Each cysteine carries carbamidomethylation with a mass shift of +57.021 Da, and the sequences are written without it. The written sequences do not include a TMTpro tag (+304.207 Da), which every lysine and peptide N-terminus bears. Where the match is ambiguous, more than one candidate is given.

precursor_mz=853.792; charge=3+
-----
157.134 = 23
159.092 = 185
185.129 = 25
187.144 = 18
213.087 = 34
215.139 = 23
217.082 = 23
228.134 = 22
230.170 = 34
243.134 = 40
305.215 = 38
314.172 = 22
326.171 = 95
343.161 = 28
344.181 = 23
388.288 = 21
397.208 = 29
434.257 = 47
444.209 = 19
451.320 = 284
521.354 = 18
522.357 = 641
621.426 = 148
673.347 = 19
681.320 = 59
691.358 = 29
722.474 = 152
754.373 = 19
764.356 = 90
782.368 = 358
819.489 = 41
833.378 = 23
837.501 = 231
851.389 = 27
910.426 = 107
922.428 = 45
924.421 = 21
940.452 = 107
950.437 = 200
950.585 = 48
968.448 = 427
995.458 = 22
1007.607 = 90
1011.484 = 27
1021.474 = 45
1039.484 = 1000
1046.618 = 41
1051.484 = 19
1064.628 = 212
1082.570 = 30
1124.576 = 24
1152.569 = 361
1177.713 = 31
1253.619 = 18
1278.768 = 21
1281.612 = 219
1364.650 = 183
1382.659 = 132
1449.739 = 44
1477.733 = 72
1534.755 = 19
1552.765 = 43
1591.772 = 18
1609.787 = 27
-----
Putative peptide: ESCTWALETLGGLDTVAK (prob. 0.99)
Molecular formula: C100[13C]14H185N23[15N]4O36S | Calculated mass: 2558.3547 Da | Share of listed intensity explained: 92% | Bonds covered: 16 of 17 | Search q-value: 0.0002 | Organism: Rattus norvegicus | Neutral mass: 2558.354 Da
Peak assignments: y1 451.320, y2 522.357, y3 621.426, y4 722.474, y5 837.501, y6 950.585, y7 1007.607, y8 1064.628, y9 1177.713, y10 1278.768, b1 434.257, b3 681.320, b4 782.368, b5 968.448, b6 1039.484, b7 1152.569, b8 1281.612, b9 1382.659, b11 1552.765, b12 1609.787, y5-H2O 819.489, y8-H2O 1046.618, b4-H2O 764.356, b5-H2O 950.437, b6-H2O 1021.474, b9-H2O 1364.650, b10-H2O 1477.733, b11-H2O 1534.755, b12-H2O 1591.772, a4 754.373, a5 940.452, a6 1011.484, a7 1124.576, a8 1253.619, AL-CO internal 157.134, AL internal 185.129, TL-CO internal 187.144, TL internal 215.139, DT internal 217.082, LGG internal 228.134, LE internal 243.134, ALE internal 314.172, LET-H2O internal 326.171, GGLD internal 343.161, LET internal 344.181, immonium W 159.092, intact tag 305.215

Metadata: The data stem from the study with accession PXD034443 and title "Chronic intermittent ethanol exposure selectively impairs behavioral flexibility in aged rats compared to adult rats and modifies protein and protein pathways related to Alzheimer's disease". Species of origin: Rattus norvegicus. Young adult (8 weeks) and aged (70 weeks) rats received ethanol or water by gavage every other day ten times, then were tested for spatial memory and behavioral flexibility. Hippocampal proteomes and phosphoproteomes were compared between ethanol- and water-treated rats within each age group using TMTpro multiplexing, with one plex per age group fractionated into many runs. The sample: material: hippocampus; time: young adult (8 weeks old at start); tmt mix: ethanol gavage and water gavage rats; fraction: 2. Enzymatic digestion was performed using trypsin. Run on Q Exactive HF.